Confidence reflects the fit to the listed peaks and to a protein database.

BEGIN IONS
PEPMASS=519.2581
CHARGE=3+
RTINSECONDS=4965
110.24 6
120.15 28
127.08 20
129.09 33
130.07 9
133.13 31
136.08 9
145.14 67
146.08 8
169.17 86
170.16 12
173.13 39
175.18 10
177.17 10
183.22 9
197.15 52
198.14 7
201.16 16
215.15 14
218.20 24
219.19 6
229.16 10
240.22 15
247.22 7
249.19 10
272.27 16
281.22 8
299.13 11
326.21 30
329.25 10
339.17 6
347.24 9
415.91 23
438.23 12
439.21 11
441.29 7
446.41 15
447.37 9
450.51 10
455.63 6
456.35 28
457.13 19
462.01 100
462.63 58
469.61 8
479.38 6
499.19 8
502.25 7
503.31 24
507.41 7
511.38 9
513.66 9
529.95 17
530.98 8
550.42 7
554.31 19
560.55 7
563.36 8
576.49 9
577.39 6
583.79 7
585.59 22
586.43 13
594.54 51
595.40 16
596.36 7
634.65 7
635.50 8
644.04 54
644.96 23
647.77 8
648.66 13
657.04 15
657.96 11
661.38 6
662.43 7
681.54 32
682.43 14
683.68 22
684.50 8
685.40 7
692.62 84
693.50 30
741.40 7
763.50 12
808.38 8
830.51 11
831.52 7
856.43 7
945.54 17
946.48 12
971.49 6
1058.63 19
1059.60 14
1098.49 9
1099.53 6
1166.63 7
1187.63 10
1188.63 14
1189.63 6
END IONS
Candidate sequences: no peptide assigned
Measured neutral mass: 1554.752 Da

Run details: The digestion used trypsin. How were the spectra acquired? On Orbitrap Fusion, using HCD. Fragments were measured at unit resolution, so match them within 0.5 m/z.